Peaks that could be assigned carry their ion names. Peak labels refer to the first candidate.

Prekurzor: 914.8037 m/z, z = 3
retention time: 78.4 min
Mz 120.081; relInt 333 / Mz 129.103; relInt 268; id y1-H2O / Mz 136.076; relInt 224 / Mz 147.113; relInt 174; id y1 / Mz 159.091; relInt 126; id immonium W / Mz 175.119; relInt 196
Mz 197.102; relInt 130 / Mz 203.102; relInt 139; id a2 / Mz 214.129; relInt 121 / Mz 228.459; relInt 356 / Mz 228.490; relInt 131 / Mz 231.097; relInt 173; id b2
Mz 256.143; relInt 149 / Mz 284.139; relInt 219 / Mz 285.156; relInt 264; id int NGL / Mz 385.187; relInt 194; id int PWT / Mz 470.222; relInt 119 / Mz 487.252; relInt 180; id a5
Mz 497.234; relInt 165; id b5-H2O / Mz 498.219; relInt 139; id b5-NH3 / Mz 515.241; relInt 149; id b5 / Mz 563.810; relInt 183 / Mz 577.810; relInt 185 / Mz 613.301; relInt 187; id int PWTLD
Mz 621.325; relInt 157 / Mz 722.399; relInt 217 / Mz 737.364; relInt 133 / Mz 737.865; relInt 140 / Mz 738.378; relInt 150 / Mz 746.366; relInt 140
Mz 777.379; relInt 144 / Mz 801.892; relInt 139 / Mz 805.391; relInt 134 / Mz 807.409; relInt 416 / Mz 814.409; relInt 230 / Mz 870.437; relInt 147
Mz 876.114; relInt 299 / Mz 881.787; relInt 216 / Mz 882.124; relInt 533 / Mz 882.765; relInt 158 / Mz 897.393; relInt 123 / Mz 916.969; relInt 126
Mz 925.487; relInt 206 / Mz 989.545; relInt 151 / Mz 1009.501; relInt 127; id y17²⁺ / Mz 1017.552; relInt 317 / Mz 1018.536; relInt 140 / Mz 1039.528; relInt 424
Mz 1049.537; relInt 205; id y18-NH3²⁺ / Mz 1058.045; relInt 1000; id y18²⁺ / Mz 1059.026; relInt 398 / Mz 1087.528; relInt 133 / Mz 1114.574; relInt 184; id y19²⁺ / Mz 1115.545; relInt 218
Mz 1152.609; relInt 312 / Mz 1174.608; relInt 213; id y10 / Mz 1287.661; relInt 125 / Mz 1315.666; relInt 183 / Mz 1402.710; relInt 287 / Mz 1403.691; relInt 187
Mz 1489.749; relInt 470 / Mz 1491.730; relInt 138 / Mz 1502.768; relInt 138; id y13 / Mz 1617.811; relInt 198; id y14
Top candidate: TENGLIPWTLDNTISEENRAVIEK
Assignment confidence: 90%
Mods: none
Molecular formula: C119H192N32O42
Calculated monoisotopic mass: 2741.3872 Da
Precursor mass error: +0.8 ppm
Matched intensity: 30%
Cleavages seen: 8 of 23
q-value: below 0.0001
Protein: Deubiquitinase MYSM1 (MYSM1, Q5VVJ2)
Position in protein: 44-67
Precursor neutral mass: 2741.389 Da
Order not fixed by the main ion series: T1-E2, N3-L5, W8-L10, N12-I14, S15-E23

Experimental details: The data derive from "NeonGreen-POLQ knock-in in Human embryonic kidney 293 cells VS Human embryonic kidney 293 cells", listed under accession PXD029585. The material is from Homo sapiens. Protease for the digest: trypsin. The fragmentation method was HCD, and the measurements were made on Orbitrap Exploris 480.